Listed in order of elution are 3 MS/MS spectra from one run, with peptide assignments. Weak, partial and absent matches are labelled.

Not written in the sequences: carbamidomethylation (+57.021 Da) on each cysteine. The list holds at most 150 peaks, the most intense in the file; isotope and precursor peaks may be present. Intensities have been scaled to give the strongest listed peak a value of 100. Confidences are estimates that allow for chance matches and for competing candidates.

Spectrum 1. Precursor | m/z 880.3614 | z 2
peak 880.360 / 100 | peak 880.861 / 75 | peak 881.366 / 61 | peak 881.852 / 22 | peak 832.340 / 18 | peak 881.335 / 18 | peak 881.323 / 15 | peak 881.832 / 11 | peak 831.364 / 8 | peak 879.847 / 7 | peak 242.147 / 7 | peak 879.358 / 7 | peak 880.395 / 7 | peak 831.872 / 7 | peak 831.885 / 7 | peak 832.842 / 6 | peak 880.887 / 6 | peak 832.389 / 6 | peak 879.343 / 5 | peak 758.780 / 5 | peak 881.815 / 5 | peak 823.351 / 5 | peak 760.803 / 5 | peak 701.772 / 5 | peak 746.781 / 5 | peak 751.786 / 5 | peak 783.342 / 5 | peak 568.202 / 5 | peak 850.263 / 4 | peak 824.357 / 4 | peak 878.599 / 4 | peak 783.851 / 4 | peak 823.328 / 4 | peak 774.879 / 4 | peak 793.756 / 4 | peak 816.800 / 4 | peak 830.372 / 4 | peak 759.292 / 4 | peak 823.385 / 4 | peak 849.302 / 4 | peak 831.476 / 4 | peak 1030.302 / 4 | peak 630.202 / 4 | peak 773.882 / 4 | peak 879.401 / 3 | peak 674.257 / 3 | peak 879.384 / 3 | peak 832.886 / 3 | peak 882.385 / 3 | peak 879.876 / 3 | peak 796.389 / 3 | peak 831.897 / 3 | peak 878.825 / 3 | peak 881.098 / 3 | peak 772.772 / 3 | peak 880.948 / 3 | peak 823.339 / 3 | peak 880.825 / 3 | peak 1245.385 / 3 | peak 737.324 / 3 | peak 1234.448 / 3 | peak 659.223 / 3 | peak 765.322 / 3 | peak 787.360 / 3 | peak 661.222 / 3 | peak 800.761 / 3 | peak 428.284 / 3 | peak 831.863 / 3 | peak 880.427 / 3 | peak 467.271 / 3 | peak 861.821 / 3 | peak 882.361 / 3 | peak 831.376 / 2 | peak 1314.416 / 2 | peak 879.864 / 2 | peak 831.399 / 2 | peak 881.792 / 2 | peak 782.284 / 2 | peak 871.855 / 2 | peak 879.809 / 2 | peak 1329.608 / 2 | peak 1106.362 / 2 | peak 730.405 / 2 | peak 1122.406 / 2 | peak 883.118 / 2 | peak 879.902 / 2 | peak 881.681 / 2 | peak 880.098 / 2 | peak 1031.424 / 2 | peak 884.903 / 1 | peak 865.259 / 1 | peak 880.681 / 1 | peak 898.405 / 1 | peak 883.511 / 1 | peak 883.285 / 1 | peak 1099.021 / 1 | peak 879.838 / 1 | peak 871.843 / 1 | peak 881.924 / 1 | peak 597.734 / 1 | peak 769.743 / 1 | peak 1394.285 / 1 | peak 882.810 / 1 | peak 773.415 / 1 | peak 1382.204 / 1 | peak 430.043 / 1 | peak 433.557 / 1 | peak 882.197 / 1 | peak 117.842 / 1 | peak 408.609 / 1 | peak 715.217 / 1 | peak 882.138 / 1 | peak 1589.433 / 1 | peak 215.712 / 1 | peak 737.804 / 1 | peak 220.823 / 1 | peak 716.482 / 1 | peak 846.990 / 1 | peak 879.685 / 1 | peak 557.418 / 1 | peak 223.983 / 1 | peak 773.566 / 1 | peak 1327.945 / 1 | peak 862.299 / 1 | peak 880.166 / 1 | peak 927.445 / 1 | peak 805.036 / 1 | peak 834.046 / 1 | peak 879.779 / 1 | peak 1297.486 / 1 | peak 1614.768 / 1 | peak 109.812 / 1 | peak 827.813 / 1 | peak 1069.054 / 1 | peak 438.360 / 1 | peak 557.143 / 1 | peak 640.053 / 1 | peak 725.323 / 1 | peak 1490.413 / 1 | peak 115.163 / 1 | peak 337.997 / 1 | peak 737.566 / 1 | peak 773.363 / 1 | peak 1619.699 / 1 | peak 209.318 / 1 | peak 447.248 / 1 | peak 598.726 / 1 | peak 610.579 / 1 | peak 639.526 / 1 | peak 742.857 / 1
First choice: [-17.0265]-QKS[+79.9663]DHGAY[+79.9663]SQSPAIK [fairly high]
Labelled peaks:
428.284 y4
730.405 y7
760.803 y13++
659.223 b5
1030.302 b8
1245.385 b10
751.786 y13-H2O++
1234.448 b11-H3PO4
1314.416 b11-H2O
701.772 b13-H3PO4++
831.364 precursor-H3PO4++
871.843 precursor-NH3++

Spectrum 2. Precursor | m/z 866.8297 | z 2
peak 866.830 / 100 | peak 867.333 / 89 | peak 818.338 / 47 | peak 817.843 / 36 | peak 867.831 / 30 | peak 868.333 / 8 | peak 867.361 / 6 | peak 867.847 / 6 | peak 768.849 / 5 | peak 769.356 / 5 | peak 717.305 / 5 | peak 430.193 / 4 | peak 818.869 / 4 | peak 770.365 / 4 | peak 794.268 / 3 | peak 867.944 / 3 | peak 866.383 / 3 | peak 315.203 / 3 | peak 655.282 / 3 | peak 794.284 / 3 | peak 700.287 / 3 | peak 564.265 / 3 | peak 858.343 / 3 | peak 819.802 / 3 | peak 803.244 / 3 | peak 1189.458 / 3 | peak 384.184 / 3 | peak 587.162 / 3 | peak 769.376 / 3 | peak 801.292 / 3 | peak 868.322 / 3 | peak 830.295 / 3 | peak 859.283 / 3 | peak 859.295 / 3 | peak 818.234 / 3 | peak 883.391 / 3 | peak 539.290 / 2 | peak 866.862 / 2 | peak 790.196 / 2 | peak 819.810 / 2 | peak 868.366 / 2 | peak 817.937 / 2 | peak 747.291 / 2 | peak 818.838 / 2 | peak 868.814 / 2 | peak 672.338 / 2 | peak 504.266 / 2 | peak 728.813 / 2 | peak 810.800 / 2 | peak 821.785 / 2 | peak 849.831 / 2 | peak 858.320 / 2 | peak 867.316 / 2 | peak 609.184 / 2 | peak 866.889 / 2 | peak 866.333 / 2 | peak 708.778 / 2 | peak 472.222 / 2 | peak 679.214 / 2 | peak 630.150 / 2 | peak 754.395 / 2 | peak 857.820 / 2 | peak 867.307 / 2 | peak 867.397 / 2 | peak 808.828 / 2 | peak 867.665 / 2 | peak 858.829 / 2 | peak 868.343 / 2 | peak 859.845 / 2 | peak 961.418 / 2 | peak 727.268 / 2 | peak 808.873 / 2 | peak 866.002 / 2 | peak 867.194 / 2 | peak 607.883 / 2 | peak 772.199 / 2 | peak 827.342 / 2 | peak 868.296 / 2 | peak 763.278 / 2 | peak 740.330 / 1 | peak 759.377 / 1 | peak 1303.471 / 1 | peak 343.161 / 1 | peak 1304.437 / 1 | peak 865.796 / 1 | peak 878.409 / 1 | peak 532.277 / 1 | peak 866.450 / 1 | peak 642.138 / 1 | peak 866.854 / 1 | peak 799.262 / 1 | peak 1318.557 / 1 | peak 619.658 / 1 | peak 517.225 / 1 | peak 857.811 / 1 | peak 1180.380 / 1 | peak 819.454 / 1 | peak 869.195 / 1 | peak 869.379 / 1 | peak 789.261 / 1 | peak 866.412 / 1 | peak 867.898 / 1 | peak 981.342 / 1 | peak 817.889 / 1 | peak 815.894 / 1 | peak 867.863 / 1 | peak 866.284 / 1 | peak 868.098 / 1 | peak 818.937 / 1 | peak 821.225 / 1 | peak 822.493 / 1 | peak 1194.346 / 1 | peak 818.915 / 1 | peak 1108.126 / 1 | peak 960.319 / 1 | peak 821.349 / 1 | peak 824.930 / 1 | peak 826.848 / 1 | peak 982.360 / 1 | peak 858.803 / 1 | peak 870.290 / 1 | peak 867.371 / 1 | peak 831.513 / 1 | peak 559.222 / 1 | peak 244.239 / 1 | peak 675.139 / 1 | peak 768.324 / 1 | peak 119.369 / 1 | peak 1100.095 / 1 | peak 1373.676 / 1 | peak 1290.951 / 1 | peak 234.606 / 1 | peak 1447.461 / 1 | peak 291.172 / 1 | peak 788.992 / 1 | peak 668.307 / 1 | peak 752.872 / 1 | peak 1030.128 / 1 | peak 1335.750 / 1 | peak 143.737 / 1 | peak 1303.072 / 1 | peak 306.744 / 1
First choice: GSGDISS[+79.9663]DS[+79.9663]IDHSPAK [low]; or GSGDISS[+79.9663]DSIDHS[+79.9663]PAK [very low]; or GSGDISSDS[+79.9663]IDHS[+79.9663]PAK [very low]; or GSGDIS[+79.9663]SDS[+79.9663]IDHSPAK [very low]
The doubt is over which residue is modified.
Labelled peaks (top candidate):
315.203 y3
539.290 y5
1303.471 y11
708.778 y12++
430.193 b5
517.225 b6
799.262 b8
1194.346 b11
1318.557 y12-H3PO4
717.305 y13-H3PO4++
981.342 b10-H3PO4
817.843 precursor-H3PO4++
857.820 precursor-H2O++
858.320 precursor-NH3++
866.830 precursor++
858.829 precursor-NH3++ M+1

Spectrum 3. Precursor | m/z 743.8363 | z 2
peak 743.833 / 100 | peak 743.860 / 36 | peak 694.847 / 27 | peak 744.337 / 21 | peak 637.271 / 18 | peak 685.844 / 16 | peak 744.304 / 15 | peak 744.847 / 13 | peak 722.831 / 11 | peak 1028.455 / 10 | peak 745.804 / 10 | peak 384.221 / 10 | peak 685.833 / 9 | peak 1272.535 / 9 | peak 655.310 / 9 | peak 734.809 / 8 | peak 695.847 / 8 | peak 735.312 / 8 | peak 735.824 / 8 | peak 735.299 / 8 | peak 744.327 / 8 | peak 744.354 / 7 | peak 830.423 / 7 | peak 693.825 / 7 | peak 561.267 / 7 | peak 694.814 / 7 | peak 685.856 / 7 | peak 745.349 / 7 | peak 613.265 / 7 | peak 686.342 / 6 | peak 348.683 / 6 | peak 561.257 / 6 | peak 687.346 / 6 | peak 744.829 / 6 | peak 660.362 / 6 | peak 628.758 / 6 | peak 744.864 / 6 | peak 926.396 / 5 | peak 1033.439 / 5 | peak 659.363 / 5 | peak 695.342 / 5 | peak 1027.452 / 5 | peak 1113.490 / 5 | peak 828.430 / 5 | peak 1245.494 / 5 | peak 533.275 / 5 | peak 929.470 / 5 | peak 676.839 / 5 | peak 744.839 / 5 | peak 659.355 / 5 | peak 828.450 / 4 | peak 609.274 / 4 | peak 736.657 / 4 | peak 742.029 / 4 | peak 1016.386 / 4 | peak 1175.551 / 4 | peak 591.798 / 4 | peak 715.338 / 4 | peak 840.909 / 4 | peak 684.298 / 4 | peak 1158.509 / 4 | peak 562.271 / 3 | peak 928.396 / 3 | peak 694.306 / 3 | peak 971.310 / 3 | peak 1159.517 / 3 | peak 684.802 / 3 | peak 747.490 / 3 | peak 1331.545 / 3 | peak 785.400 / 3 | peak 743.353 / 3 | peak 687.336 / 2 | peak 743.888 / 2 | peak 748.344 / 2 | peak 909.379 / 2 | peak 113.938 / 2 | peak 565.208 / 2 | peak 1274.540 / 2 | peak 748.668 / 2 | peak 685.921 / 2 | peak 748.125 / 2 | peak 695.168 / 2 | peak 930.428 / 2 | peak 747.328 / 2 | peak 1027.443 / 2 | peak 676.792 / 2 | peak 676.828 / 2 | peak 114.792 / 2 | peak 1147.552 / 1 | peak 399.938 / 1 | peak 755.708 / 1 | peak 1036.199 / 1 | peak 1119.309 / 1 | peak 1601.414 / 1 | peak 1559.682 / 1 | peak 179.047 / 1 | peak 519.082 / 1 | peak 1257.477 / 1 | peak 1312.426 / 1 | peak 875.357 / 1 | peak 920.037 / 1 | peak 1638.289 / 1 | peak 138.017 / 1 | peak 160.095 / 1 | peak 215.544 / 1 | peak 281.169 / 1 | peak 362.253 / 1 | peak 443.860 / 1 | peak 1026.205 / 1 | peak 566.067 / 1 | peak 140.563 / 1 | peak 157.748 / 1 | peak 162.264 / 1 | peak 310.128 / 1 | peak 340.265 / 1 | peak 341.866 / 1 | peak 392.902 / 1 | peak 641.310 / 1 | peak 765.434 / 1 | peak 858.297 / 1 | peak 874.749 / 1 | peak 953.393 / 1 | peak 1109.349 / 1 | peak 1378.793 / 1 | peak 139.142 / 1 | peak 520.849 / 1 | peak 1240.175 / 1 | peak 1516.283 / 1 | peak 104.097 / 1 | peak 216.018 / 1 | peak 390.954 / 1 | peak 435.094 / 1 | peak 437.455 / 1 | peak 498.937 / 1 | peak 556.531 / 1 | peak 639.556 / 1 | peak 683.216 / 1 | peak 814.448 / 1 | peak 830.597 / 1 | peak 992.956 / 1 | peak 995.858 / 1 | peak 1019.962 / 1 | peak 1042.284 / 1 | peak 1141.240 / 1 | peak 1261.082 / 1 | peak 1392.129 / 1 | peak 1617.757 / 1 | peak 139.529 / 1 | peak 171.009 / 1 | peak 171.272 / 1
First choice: TLNMTTS[+79.9663]PEEKR [medium]; or TLNMTT[+79.9663]SPEEKR [very low]
The doubt is over which residue is modified.
Labelled peaks (top candidate):
926.396 y7
1027.443 y8
1158.509 y9
1272.535 y10
561.267 b5
828.430 y7-H3PO4
909.379 y7-NH3
929.470 y8-H3PO4
684.298 y11-H2O++
533.275 a5
694.847 precursor-H3PO4++
743.833 precursor++
562.271 b5 M+1
684.802 y11-H2O++ M+1
1159.517 y9 M+1

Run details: Organism: Homo sapiens. Lysate digested with EasyPep Mini kit; phosphopeptides enriched with High-Select TiO2 kit; LC-MS/MS. Sample details: strain: HEK293T; material: cell lysate; extract: TiO2 phosphopeptide enrichment. The digest was prepared with trypsin.